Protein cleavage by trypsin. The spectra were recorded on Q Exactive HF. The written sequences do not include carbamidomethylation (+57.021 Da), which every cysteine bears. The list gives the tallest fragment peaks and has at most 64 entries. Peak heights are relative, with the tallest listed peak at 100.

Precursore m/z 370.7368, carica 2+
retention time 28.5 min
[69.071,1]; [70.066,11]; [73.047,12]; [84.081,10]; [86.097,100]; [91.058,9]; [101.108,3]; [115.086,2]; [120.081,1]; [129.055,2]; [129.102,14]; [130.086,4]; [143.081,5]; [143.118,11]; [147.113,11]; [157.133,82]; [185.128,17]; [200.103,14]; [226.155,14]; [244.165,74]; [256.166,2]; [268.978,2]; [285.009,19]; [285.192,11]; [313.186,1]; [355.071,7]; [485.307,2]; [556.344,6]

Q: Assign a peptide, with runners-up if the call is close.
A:
* AIAAGIPK (95%)

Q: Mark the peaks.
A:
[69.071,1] n/a; [70.066,11] imm(P); [73.047,12] n/a; [84.081,10] imm(K-NH3); [86.097,100] imm(L/I); [91.058,9] n/a; [101.108,3] imm(K); [115.086,2] int AA-CO; [120.081,1] n/a; [129.055,2] n/a; [129.102,14] y1-H2O; [130.086,4] y1-NH3; [143.081,5] int AA; [143.118,11] n/a; [147.113,11] y1; [157.133,82] a2; [185.128,17] b2; [200.103,14] int AAG; [226.155,14] y2-H2O; [244.165,74] y2; [256.166,2] b3; [268.978,2] n/a; [285.009,19] n/a; [285.192,11] n/a; [313.186,1] int IAAG; [355.071,7] n/a; [485.307,2] y5; [556.344,6] y6

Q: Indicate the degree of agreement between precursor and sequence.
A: Expected m/z 370.7369; deviation -0.2 ppm.

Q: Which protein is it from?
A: Methylmalonyl-CoA mutase (SAMN04488557_0723, A0A1I7MXX6, Hyphomicrobium facile), residues 431 to 438 (other genes whose proteins hold it: 1).

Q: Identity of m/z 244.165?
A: m/z 244.165, ion y2, the last 2 residues (PK), charge 1+.